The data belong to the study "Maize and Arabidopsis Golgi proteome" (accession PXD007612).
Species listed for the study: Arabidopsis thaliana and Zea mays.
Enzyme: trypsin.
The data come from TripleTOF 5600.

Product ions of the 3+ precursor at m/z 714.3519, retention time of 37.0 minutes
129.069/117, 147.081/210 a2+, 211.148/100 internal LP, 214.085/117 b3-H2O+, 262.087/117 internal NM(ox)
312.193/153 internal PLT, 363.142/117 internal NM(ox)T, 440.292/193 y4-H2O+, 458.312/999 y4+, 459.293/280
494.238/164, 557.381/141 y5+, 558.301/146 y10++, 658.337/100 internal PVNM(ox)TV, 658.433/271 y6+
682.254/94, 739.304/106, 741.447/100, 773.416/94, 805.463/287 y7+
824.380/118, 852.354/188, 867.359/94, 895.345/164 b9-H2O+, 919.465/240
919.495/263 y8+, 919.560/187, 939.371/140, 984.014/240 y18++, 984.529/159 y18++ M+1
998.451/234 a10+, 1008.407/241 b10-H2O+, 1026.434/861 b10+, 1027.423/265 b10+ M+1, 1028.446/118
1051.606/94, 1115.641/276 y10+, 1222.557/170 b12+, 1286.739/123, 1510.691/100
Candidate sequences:
1) SSGDWDAHGLPVNM(ox)TVPLTK, probability 90%
PTMs: oxidation on M14 | Mass error: +3.7 ppm | Matched intensity: 71% | Residues the ladder does not order: G3-L10, P11-V12, P17-K20